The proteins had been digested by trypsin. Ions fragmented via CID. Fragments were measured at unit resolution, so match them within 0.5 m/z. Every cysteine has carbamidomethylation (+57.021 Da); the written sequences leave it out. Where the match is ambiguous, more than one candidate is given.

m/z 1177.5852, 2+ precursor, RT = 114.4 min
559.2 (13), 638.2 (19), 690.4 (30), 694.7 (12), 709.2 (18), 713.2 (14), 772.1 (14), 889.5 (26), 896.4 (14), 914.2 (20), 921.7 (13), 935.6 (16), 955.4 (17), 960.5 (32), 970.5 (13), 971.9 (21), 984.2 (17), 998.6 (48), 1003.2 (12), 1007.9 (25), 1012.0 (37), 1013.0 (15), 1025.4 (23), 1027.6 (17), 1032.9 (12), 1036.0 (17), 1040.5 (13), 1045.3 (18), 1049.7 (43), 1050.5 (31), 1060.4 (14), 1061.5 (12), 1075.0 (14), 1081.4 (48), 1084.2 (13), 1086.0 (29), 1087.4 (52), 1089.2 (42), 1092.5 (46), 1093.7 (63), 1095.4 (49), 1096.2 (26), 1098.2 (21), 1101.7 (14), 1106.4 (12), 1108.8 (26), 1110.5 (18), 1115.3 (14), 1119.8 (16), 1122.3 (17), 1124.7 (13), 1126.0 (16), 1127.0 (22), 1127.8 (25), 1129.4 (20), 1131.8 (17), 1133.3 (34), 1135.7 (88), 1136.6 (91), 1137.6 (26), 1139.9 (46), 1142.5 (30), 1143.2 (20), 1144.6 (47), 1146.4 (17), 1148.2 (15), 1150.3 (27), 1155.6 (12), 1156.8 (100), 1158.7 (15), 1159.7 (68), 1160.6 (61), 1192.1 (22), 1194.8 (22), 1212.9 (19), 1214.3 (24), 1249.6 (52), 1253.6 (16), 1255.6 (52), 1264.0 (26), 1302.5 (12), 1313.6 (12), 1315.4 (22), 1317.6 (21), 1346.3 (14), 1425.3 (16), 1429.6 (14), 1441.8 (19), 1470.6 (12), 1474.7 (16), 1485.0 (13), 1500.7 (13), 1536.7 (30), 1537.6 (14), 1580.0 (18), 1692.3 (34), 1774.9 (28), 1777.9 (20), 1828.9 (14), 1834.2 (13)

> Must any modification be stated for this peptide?
Yes, record cyclisation to pyroglutamate on the N-terminus.

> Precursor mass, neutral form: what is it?
Using (m/z − 1.00728) × 2, the mass is 2353.156 Da.

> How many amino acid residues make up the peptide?
23 residues in total.

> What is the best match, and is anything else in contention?
[Gln->pyro-Glu]-QIADVAGAMLQIAEAAQLEDGTR
Reliability: very strong

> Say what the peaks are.
1160.6 y11; 1081.4 b11; 1089.2 y10; 960.5 y9; 1536.7 b16; 690.4 y6; 889.5 y8; 1777.9 b18; 638.2 b7; 709.2 b8; 1122.3 y22++; 1537.6 b16 isotope; 559.2 y5-H2O